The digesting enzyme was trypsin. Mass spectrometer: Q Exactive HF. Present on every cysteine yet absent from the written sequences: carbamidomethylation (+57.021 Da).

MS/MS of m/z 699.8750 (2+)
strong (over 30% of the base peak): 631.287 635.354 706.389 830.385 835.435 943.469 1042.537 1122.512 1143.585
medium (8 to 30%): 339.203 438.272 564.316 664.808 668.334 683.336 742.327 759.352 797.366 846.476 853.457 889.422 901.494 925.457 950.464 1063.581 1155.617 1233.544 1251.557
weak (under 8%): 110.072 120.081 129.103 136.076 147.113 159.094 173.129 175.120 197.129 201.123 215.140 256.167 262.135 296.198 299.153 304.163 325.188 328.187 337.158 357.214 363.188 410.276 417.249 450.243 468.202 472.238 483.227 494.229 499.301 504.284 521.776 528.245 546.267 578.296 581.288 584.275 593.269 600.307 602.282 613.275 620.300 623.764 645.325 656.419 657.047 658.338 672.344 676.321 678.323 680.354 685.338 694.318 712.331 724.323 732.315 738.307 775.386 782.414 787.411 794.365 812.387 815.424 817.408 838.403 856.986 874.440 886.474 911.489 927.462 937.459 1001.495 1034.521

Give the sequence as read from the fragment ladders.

From precursor m/z 699.8750 and charge 2+, the neutral mass comes to 1397.735 Da.

From the C-terminus, the y series, with water plus one proton (19.018) as its origin:
y1 147.113: +128.095 = K
y3 363.188: +216.075 = a gap consistent with D + T, or E + S
y4 494.229: +131.041 = M
y5 631.287: +137.058 = H
y6 759.352: +128.065 = Q
y7 830.385: +71.033 = A
y8 943.469: +113.084 = L/I
y9 1042.537: +99.068 = V
y10 1143.585: +101.048 = T
Intact peptide (MH+) less the final y ion: 255.16 = a gap consistent with R + V

b-ion ladder, read starting at the N-terminus, from a single proton (1.007):
b(n) 256.167: +255.160 = a gap consistent with R + V
b(n) 357.214: +101.047 = T

These singly charged ions give only part of the sequence: (255.160 Da)TVLAQHM(216.075 Da)K. Any L could be I.

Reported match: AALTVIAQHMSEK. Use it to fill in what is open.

AAL weighs 255.158, for the gap of 255.160.
SE weighs 216.075, for the gap of 216.075.
Calculated mass 1397.734 Da; observed 1397.735 Da.

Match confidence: very high, 99%
Annotated peaks: H immonium = 110.072; y1-H2O = 129.103; y1 = 147.113; internal-TV-CO = 173.129; internal-LT-H2O = 197.129; internal-TV = 201.123; internal-LT = 215.140; b3 = 256.167; b4-H2O = 339.203; b4 = 357.214; y3 = 363.188; b5-H2O = 438.272; internal-IAQH = 450.243; internal-AQHM = 468.202; y8 2+ = 472.238; y4 = 494.229; y9 2+ = 521.776; y5-H2O = 613.275; y5 = 631.287; y6-NH3 = 742.327; y6 = 759.352; y7 = 830.385; y8-H2O = 925.457; y8 = 943.469; y9 = 1042.537; y10 = 1143.585
Likely also present: TTTTNTQVEGDDEAAFLER, 3+, precursor 699.99. Ions: y1 = 175.120; y2 = 304.163; y3 = 417.249; y4 = 564.316; y5 = 635.354; y6 = 706.389; y7 = 835.435; y8 = 950.464; y10 = 1122.512; y11 = 1251.557